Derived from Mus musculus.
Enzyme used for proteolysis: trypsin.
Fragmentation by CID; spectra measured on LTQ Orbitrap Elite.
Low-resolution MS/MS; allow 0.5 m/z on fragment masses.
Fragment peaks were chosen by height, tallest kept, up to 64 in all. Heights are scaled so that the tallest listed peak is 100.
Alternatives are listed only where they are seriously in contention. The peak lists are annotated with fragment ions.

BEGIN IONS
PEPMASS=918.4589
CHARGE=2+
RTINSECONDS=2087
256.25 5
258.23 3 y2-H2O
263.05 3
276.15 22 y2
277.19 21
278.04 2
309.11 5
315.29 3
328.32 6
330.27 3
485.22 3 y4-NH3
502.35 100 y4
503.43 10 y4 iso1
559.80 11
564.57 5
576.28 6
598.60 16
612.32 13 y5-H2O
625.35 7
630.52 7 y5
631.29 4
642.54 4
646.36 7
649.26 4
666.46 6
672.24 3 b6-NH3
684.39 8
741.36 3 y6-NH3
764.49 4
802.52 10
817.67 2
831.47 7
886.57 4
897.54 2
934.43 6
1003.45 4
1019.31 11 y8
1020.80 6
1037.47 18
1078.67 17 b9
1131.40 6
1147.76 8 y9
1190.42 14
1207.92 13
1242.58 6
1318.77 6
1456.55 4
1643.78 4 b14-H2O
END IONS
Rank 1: AINDFQQNFQKPETR
Chance of being right: 99%
Error: +3.8 ppm | Intensity explained: 46% | Bonds covered: 6 of 14 | Organism: Mus musculus